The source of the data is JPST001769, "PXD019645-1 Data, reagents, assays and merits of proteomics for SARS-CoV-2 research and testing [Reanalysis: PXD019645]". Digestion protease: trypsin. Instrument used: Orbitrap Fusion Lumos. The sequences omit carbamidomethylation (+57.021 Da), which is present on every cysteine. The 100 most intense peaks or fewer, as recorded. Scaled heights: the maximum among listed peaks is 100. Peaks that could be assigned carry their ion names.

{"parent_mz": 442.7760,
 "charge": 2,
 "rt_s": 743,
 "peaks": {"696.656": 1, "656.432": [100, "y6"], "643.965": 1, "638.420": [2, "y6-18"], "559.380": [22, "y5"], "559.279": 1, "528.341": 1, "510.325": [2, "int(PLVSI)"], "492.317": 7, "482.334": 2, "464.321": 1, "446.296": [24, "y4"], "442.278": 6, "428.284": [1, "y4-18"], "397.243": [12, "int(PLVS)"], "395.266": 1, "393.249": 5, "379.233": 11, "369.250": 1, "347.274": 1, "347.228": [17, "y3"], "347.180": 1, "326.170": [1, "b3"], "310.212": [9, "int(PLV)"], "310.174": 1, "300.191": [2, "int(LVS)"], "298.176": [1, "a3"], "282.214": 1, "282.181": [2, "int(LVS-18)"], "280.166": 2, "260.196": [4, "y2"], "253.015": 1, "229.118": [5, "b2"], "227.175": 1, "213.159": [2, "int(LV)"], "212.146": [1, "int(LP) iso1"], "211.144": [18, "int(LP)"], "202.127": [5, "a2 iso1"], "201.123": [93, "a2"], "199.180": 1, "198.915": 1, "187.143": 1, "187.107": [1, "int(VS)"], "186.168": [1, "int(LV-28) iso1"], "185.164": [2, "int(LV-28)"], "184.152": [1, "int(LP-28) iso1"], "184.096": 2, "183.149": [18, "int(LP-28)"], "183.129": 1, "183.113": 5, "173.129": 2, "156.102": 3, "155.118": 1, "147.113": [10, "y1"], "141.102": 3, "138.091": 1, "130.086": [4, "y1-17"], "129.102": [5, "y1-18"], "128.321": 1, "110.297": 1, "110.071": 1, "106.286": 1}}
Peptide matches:
1. DLPLVSIK 0.99
Chemical formula: C41H73N9O12
Error: -0.5 ppm
Explained intensity: 85%
Cleavages seen: 6 of 7
Measured neutral mass: 883.537 Da